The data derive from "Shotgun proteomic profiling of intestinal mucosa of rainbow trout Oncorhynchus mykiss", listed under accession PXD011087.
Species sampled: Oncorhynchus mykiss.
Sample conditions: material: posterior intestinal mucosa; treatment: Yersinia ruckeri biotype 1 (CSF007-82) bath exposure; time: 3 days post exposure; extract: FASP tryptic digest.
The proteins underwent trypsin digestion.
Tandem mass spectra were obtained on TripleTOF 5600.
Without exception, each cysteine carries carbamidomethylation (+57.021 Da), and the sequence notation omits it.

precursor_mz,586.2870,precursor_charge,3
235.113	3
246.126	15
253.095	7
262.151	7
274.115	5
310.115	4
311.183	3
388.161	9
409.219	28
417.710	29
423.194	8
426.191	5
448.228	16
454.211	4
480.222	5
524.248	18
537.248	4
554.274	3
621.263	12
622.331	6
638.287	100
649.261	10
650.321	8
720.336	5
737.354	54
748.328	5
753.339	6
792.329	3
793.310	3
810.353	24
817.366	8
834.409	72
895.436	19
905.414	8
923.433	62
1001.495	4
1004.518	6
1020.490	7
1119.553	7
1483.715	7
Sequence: SWNIHDGLPVNDFSR
Conf.: 99%
Calculated mass: 1755.8329 Da; Precursor mass error: +3.6 ppm; Cleavages seen: 10 of 14; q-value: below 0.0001; Neutral mass: 1755.839 Da
Ions assigned:
ion	m/z
a2	246.126
HD internal	253.095
y2	262.151
b2	274.115
HDG internal	310.115
b3	388.161
y3	409.219
y7(2+)	417.710
NIHD internal	480.222
y4	524.248
y5-NH3	621.263
y5	638.287
y6-NH3	720.336
y6	737.354
b6	753.339
b7-H2O	792.329
b7	810.353
y7	834.409
a8	895.436
b8-H2O	905.414
b8	923.433
y9	1004.518
b9	1020.490
b10	1119.553
y13	1483.715